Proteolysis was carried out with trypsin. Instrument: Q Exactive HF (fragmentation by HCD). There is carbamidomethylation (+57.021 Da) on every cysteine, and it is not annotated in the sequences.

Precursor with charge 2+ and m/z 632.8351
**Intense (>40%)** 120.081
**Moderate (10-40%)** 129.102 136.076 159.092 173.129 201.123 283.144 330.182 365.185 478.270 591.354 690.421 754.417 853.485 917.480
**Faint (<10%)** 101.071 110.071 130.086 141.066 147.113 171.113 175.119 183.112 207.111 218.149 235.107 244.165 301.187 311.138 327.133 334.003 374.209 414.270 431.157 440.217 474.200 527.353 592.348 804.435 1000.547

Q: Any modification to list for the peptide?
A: Yes. The peptide carries the following: oxidation on M8.

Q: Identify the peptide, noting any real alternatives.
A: LSFYYLIM(ox)AK
Match probability: 99%

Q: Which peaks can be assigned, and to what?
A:
120.081 → Imm-F
129.102 → y1-H2O
130.086 → y1-NH3
136.076 → Imm-Y
147.113 → y1
173.129 → a2
183.112 → b2-H2O
201.123 → b2
207.111 → internal SF-CO
218.149 → y2
235.107 → internal SF
283.144 → internal FY-CO
301.187 → y3-CH4SO
311.138 → internal FY
327.133 → internal YY
330.182 → b3-H2O
365.185 → y3
374.209 → internal LIM(ox)
414.270 → y4-CH4SO
440.217 → internal YYL
474.200 → internal FYY
478.270 → y4
527.353 → y5-CH4SO
591.354 → y5
690.421 → y6-CH4SO
754.417 → y6
853.485 → y7-CH4SO
917.480 → y7
1000.547 → y8-CH4SO

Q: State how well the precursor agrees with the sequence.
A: By calculation the m/z is 632.8359, which means an error of -1.3 ppm.

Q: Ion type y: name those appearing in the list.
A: y1, y2, y3, y4, y5, y6 and y7.

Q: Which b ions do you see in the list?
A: b2.

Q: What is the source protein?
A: Alpha-2-macroglobulin (A2M, P01023), residues 493 to 502.